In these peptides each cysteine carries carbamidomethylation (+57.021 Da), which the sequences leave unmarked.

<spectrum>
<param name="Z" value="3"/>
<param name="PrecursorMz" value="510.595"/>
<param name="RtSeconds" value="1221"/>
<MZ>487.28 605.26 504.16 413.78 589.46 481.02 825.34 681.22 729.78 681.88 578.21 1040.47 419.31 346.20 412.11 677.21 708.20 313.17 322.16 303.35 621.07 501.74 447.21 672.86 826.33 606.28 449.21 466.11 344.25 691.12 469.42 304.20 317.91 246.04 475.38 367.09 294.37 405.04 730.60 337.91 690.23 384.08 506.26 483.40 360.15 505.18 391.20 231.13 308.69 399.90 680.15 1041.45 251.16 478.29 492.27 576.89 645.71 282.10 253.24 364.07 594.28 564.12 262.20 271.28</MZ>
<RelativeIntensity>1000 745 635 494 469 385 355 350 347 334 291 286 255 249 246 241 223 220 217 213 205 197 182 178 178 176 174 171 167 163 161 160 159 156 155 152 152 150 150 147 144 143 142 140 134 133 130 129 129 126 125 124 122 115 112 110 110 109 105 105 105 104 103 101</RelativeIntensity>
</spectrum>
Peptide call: APALHSQGYTGSNVK (99%)
PTMs: none
Molecular formula: C66H104N20O22
Explained intensity: 41%
Bond coverage: 11 of 14
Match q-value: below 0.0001
From protein: Subtilisin E (aprE, P04189)
Position in protein: 119-133
Order not shown by the fragments: S6-Q7, G8-Y9, V14-K15
What each peak is: 246.04 = y2, 344.25 = b7-H2O++, 360.15 = y3, 447.21 = y4, 487.28 = y14+++ or y5-NH3, 504.16 = y5, 505.18 = y5 isotope, 576.89 = b12-H2O++, 589.46 = y11++, 605.26 = y6, 606.28 = y6 isotope, 645.71 = y12++, 681.22 = y13++, 729.78 = y14++, 825.34 = y8, 826.33 = y8 isotope, 1040.47 = y10, 1041.45 = y10 isotope

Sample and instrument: organism=Bacillus subtilis subsp. subtilis NCIB 3610 = ATCC 6051 = DSM 10. Recorded for this sample: strain: NCIB 3610; material: pellicle biofilm cells; time: 32 h. The proteins underwent trypsin digestion. Fragmentation mode: HCD. Low-resolution MS/MS; allow 0.5 m/z on fragment masses.